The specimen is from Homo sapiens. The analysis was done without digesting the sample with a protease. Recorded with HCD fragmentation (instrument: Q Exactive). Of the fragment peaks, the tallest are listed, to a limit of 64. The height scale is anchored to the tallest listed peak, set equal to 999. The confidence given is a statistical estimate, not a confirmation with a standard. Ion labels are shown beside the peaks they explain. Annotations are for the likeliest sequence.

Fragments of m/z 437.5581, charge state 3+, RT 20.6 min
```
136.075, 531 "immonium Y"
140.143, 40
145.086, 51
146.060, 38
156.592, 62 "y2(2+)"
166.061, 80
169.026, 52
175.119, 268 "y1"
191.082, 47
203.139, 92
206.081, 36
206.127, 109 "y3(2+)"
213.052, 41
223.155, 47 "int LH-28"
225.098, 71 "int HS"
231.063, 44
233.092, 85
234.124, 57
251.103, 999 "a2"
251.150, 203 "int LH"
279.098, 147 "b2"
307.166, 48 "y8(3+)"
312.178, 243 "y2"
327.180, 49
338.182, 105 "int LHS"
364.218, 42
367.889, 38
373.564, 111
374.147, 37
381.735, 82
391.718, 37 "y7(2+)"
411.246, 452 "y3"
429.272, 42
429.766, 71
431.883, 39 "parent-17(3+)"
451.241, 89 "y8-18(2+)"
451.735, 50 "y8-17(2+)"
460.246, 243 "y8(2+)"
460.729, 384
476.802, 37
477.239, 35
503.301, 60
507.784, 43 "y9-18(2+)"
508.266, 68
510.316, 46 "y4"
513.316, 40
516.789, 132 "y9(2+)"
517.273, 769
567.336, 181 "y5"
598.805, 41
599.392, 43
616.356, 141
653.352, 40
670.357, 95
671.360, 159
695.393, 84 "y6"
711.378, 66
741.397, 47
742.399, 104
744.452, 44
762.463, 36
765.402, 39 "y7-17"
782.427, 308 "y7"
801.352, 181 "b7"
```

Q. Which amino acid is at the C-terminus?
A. Arginine (R).

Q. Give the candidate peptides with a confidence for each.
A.
* DYLHSQGVVHR [very high]